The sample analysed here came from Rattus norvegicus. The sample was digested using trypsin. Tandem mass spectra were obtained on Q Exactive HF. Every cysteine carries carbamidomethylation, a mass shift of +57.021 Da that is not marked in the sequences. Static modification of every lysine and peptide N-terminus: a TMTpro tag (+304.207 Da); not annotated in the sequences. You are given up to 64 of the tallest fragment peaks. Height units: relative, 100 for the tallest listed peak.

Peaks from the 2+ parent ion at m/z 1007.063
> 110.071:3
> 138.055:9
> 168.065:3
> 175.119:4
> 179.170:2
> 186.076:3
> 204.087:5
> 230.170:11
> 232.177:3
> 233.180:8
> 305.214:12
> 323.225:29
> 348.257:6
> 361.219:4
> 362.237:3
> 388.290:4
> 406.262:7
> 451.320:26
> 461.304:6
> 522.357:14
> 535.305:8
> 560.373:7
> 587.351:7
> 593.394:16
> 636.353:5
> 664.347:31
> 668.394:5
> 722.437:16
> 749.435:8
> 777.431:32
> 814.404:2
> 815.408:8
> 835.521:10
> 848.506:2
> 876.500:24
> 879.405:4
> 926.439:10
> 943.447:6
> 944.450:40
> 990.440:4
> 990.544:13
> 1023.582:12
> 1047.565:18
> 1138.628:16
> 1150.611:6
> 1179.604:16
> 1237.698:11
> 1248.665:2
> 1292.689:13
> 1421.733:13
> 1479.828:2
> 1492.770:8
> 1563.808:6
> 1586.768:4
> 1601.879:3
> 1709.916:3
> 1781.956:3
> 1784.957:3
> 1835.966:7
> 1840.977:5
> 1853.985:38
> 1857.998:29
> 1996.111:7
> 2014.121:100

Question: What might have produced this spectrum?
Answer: TEEIVNGMIEAAK
Confidence: 99%
Also possible: none in contention

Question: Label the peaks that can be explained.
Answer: cleaved tag (305.21), b1 (406.26), y1 (451.32), y2 (522.36), b2 (535.31), y3 (593.39), a3 (636.35), b3 (664.35), y4 (722.44), a4 (749.44), b4 (777.43), y5 (835.52), a5 (848.51), b5 (876.50), b6 (990.54), y7 (1023.58), b7 (1047.57)

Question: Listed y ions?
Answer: y1, y2, y3, y4, y5 and y7.

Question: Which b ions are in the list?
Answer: b1, b2, b3, b4, b5, b6 and b7.

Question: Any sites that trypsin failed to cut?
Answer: No.

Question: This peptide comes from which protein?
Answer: Alanine--tRNA ligase, cytoplasmic (Aars1, P50475), residues 652 to 664.